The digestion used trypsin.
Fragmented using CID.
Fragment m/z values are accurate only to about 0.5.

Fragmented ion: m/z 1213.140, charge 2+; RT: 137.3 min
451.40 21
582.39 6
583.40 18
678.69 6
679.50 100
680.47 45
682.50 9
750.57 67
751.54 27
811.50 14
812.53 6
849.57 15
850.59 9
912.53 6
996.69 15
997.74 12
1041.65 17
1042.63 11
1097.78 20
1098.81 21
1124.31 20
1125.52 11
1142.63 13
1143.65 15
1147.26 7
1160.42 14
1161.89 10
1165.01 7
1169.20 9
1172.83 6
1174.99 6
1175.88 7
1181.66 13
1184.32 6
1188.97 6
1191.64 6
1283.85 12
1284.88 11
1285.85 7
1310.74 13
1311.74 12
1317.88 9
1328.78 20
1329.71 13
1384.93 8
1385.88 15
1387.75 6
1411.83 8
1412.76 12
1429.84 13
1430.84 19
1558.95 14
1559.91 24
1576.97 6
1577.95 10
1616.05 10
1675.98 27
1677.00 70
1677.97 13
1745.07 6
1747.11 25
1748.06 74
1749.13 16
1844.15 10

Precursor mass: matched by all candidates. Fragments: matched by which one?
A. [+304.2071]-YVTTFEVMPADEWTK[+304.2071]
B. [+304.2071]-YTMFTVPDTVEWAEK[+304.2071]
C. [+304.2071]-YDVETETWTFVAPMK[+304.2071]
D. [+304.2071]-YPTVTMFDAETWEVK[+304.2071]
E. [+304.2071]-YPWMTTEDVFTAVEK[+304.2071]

C fits best. How many b and y ions match? 2 for A, 2 for B, 21 for C, 6 for D and 8 for E.

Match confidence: very strong
What each peak is:
y1	451.40
y2	582.39
b2	583.40
y3	679.50
y3 iso1	680.47
b3	682.50
y4	750.57
y4 iso1	751.54
b4	811.50
b4 iso1	812.53
y5	849.57
y5 iso1	850.59
b5	912.53
y6	996.69
b6	1041.65
b6 iso1	1042.63
y7	1097.78
b7	1142.63
y8	1283.85
y8 iso1	1284.88
b8-H2O	1310.74
b8-H2O iso1	1311.74
b8	1328.78
b8 iso1	1329.71
y9	1384.93
b9-H2O	1411.83
b9	1429.84
b10	1576.97
b11	1675.98
b13	1844.15